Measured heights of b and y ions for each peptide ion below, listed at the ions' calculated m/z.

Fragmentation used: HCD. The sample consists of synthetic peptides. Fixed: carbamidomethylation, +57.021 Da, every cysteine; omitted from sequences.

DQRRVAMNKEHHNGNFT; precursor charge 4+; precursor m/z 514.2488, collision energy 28
120.066:27 (y1)
267.134:7 (y2)
410.212:1 (b10^3+)
455.898:3 (b11^3+)
486.246:1 (b8^2+)
501.585:5 (b12^3+)
539.599:5 (b13^3+)
558.606:12 (b14^3+)
596.620:100 (b15^3+)
614.814:1 (b10^2+)
645.643:65 (b16^3+)
683.344:2 (b11^2+)
751.873:1 (b12^2+)

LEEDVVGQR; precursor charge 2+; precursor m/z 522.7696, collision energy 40
175.119:100 (y1)
243.134:69 (b2)
303.178:10 (y2)
337.185:16 (y6^2+)
360.199:74 (y3)
372.177:8 (b3)
459.267:80 (y4)
487.203:5 (b4)
558.336:85 (y5)
673.363:59 (y6)
802.405:98 (y7)
931.448:39 (y8)

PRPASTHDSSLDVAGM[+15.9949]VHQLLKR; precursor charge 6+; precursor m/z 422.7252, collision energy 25
175.119:7 (y1)
249.801:1 (b7^3+)
254.161:6 (b2)
288.144:4 (b8^3+)
303.214:4 (y2)
317.154:5 (b9^3+)
329.224:2 (y5^2+)
346.165:3 (b10^3+)
347.539:1 (y8^3+)
366.546:16 (y9^3+)
374.198:5 (b7^2+)
390.225:47 (y10^3+)
397.753:15 (y6^2+)
416.298:5 (y3)
422.202:11 (b12^3+)
423.248:42 (y11^3+)
431.712:19 (b8^2+)
447.288:11 (y7^2+)
455.225:2 (b13^3+)
461.591:2 (y12^3+)
475.228:16 (b9^2+)
509.283:4 (b5)
518.744:68 (b10^2+)
520.805:12 (y8^2+)
529.382:5 (y4)
549.316:78 (y9^2+)
575.286:13 (b11^2+)
584.835:100 (y10^2+)
610.331:4 (b6)
632.799:75 (b12^2+)
657.441:7 (y5)
682.334:5 (b13^2+)
691.882:4 (y12^2+)
747.390:1 (b7)
794.500:6 (y6)

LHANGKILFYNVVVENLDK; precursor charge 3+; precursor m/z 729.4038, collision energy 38
147.113:38 (y1)
251.150:100 (b2)
262.140:26 (y2)
311.177:15 (b6^2+)
322.187:26 (b3)
375.224:17 (y3)
489.267:32 (y4)
493.252:11 (b5)
618.309:28 (y5)
621.347:17 (b6)
636.348:4 (b11^2+)
670.348:4 (y11^2+)
717.378:32 (y6)
734.431:15 (b7)
816.446:38 (y7)
847.515:5 (b8)
915.515:10 (y8)
1029.557:13 (y9)
1157.647:3 (b10)
1192.621:5 (y10)

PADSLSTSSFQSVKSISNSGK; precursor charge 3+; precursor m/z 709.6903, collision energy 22
147.113:5 (y1)
169.097:29 (b2)
204.134:4 (y2)
284.124:23 (b3)
371.156:17 (b4)
410.730:5 (y8^2+)
484.240:26 (b5)
571.272:13 (b6)
605.325:5 (y6)
641.344:8 (y12^2+)
672.320:12 (b7)
684.859:9 (y13^2+)
728.376:19 (y14^2+)
778.899:27 (y15^2+)
822.415:100 (y16^2+)
878.957:24 (y17^2+)
922.473:25 (y18^2+)
979.987:63 (y19^2+)
1015.505:27 (y20^2+)

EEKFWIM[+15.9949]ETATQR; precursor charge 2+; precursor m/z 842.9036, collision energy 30
175.119:15 (y1)
259.092:7 (b2)
303.178:7 (y2)
387.187:19 (b3)
404.225:12 (y3)
475.262:17 (y4)
534.256:65 (b4)
555.252:3 (b8^2+)
576.310:27 (y5)
649.814:3 (y10^2+)
705.353:39 (y6)
713.861:59 (y11^2+)
720.335:23 (b5)
778.382:8 (y12^2+)
833.419:16 (b6)
852.388:80 (y7)
965.472:80 (y8)
980.455:2 (b7)
1109.497:2 (b8)
1151.551:100 (y9)
1281.582:2 (b10)
1298.620:58 (y10)
1426.715:3 (y11)
1510.688:1 (b12)

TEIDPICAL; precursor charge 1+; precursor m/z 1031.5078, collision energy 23
231.098:2 (b2)
344.182:1 (b3)
363.170:10 (y3)
459.209:9 (b4)
476.254:1 (y4)
556.261:11 (b5)
573.307:100 (y5)
669.345:44 (b6)
688.333:33 (y6)
801.417:14 (y7)
829.376:41 (b7)
900.413:66 (b8)

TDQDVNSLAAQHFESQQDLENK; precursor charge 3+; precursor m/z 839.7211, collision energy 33
147.113:33 (y1)
261.156:100 (y2)
390.198:30 (y3)
503.282:61 (y4)
559.236:12 (b5)
618.309:26 (y5)
687.818:36 (y11^2+)
746.368:17 (y6)
787.366:34 (y13^2+)
822.884:35 (y14^2+)
879.426:13 (y15^2+)
922.942:19 (y16^2+)
961.458:41 (y8)
979.964:19 (y17^2+)
1090.501:37 (y9)
1237.570:53 (y10)
1374.628:35 (y11)

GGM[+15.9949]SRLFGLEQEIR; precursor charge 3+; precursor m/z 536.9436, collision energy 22
115.050:3 (b2)
175.119:12 (y1)
253.113:2 (b5^2+)
262.086:5 (b3)
273.156:8 (y4^2+)
288.203:15 (y2)
309.655:4 (b6^2+)
337.677:13 (y5^2+)
349.118:1 (b4)
383.189:19 (b7^2+)
394.219:13 (y6^2+)
411.700:12 (b8^2+)
417.246:22 (y3)
422.730:9 (y7^2+)
468.242:34 (b9^2+)
496.264:8 (y8^2+)
505.219:7 (b5)
532.763:31 (b10^2+)
545.304:71 (y4)
552.806:1 (y9^2+)
596.793:8 (b11^2+)
618.303:13 (b6)
630.857:5 (y10^2+)
661.314:10 (b12^2+)
674.347:100 (y5)
717.856:2 (b13^2+)
747.890:13 (y12^2+)
765.371:18 (b7)
776.401:1 (y13^2+)
787.431:8 (y6)
822.393:27 (b8)
844.452:33 (y7)
935.477:18 (b9)
991.521:4 (y8)
1064.519:6 (b10)

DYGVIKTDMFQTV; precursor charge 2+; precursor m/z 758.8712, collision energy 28
118.086:11 (y1)
219.134:100 (y2)
279.098:32 (b2)
336.119:81 (b3)
347.193:12 (y3)
435.187:54 (b4)
494.261:2 (y4)
512.244:4 (b9^2+)
548.271:16 (b5)
585.779:5 (b10^2+)
649.808:5 (b11^2+)
676.366:4 (b6)
700.332:19 (b12^2+)
777.414:4 (b7)
892.441:16 (b8)
969.471:14 (y8)
1023.482:33 (b9)
1082.555:22 (y9)
1170.550:22 (b10)
1181.623:1 (y10)
1238.645:7 (y11)
1298.609:16 (b11)